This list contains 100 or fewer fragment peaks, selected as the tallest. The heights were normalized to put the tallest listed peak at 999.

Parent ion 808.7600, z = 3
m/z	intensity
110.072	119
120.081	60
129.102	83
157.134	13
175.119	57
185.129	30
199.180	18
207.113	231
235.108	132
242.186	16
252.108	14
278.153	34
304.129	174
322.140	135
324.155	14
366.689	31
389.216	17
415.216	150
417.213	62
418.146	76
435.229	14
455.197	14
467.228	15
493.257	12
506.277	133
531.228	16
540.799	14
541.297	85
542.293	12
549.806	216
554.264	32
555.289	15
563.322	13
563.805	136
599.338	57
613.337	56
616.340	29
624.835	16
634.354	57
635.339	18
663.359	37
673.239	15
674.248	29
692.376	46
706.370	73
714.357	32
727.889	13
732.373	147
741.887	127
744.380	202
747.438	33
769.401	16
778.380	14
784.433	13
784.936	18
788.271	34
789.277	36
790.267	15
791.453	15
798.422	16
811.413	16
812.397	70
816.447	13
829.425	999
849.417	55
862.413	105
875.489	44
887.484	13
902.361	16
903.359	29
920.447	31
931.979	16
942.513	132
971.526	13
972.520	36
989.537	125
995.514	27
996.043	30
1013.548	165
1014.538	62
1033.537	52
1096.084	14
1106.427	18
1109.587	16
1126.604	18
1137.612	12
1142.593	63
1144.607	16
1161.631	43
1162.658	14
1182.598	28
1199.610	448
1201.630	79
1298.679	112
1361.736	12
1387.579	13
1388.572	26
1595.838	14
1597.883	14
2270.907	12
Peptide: SFSLKALQNHVGEALPPEMVTR (0.99)
Modifications: none
Molecular formula: C107H174N30O32S
Organism: Homo sapiens
Observed mass: 2423.258 Da
Order not fixed by the main ion series: S1-F2, P17-E18, M19-T21
Peaks accounted for:
mz,ion
110.072,imm H
120.081,imm F
157.134,int AL-CO
175.119,y1
185.129,int AL
207.113,a2
235.108,b2
242.186,int LK
252.108,int NH
304.129,b3-H2O
322.140,b3
324.155,int PPE
366.689,y6++
415.216,y7++
417.213,b4-H2O
435.229,b4
455.197,int PPEM
506.277,y4
554.264,int PPEMV
555.289,b10-NH3++
563.322,b5
563.805,b10++
613.337,b11++
616.340,b6-H2O
634.354,b6
706.370,b13++
714.357,y6-H2O
732.373,y6
741.887,b14++
747.438,b7
798.422,b15++
811.413,y7-H2O
812.397,y7-NH3
829.425,y7
875.489,b8
942.513,y8
971.526,b9-H2O
972.520,b9-NH3
989.537,b9
1013.548,y9
1109.587,b10-NH3
1126.604,b10
1142.593,y10
1182.598,y11-NH3
1199.610,y11
1298.679,y12
1595.838,b15

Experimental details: Sample source (organism): Homo sapiens. Enzyme: trypsin. Fragmentation method: HCD.